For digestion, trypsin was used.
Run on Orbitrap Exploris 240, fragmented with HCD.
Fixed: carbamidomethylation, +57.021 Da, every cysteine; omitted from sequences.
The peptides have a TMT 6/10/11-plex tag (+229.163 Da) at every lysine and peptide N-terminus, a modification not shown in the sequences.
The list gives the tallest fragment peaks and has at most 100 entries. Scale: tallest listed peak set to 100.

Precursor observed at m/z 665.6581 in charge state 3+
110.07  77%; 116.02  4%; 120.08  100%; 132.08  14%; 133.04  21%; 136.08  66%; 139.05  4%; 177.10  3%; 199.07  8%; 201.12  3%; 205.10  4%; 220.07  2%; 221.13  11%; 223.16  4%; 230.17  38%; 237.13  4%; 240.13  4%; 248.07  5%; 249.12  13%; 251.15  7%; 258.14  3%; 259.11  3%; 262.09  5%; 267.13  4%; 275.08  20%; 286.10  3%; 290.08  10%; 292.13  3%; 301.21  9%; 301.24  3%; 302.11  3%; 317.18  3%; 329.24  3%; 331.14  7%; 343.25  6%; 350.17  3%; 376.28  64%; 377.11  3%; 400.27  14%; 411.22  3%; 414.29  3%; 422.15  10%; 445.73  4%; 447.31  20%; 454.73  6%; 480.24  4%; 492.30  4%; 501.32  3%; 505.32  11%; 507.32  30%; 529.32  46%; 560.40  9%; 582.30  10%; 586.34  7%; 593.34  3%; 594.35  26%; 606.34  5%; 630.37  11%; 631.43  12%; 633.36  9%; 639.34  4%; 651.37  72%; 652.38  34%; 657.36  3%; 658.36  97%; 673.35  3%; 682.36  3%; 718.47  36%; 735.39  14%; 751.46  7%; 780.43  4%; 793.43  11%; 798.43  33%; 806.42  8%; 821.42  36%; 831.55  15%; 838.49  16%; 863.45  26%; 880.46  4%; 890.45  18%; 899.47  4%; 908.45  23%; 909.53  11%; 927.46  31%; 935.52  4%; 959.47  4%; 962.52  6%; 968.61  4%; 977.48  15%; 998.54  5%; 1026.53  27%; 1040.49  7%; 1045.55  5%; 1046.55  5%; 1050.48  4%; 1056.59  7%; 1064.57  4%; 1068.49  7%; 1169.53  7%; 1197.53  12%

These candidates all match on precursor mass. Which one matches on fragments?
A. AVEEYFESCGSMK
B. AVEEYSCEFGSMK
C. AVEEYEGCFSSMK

B
For the b and y ions, the match counts are 9 for A, 13 for B and 8 for C.

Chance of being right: 99%
What each peak is:
y1	376.28
y2	507.32
y3	594.35
y4	651.37
y5	798.43
b1	301.21
b2	400.27
b3	529.32
b4	658.36
b5	821.42
b6	908.45
b7	1068.49
b8	1197.53
y4-H2O	633.36
y4-H2O^2	317.18
y5-H2O	780.43
b6-H2O	890.45
b7-H2O	1050.48
a3	501.32
a4	630.37
a5	793.43
a6	880.46
a7	1040.49
a8	1169.53
int. FG-CO	177.10
int. FG	205.10
int. SC-CO	220.07
int. SC	248.07
int. CE-CO	262.09
int. CE	290.08
int. FGS	292.13
int. SCE	377.11
F immonium	120.08
C(cam) immonium	133.04
Y immonium	136.08
tag ion	230.17